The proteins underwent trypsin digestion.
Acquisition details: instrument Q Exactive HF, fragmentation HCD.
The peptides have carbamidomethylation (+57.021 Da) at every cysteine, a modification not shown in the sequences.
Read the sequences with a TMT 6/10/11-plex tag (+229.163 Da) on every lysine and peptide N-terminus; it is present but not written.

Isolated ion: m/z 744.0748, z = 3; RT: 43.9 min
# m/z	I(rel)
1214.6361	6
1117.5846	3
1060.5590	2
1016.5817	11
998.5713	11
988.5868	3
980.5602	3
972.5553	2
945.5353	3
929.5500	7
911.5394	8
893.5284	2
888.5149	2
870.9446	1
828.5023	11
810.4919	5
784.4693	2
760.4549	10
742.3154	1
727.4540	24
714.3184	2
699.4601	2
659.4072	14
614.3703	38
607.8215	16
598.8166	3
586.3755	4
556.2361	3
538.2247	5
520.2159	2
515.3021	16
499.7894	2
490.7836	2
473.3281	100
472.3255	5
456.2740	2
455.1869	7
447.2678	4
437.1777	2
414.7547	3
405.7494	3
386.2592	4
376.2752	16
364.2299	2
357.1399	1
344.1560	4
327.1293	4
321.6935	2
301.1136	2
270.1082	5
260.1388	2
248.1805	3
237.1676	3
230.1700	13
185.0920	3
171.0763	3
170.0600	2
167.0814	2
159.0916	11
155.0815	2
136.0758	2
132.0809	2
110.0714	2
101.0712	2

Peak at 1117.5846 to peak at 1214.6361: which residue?
Gap: 97.0515 | Match: proline (P) | Residue mass: 97.0528

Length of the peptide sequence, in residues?
Peptide length = 17 residues.

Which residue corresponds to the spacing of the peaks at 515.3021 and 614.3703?
Delta = 99.0682; match: valine (V) (residue mass 99.0684).

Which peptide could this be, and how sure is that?
1) GVEVITTSPGN(deam)GQTWPK (98%)

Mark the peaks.
  101.0712 Imm-Q
  155.0815 int. PG
  159.0916 Imm-W
  167.0814 int. SP-H2O
  185.0920 int. SP
  230.1700 cleaved tag
  237.1676 y2++
  270.1082 int. PGN(deam)
  301.1136 int. N(deam)GQ
  321.6935 y3-NH3++
  327.1293 int. PGN(deam)G
  357.1399 int. SPGN(deam)
  376.2752 y1+
  386.2592 b2+
  455.1869 int. PGN(deam)GQ
  473.3281 y2+
  515.3021 b3+
  556.2361 int. PGN(deam)GQT
  586.3755 a4+
  598.8166 y9-H2O++
  607.8215 y9++
  614.3703 b4+
  659.4072 y3+
  699.4601 a5+
  727.4540 b5+
  760.4549 y4+
  810.4919 b6-H2O+
  828.5023 b6+
  888.5149 y5+
  911.5394 b7-H2O+
  929.5500 b7+
  945.5353 y6+
  988.5868 a8+
  998.5713 b8-H2O+
  1016.5817 b8+
  1060.5590 y7+
  1117.5846 y8+
  1214.6361 y9+

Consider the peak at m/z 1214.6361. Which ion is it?
The ion observed at m/z 1214.6361 is y9+. It represents the last 9 residues (PGNGQTWPK), charge 1+.

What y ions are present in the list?
y1, y2, y3, y4, y5, y6, y7, y8 and y9.

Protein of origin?
peptidylprolyl isomerase (A0AAU7EA32), residues 2 to 18.

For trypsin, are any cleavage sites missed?
No, none.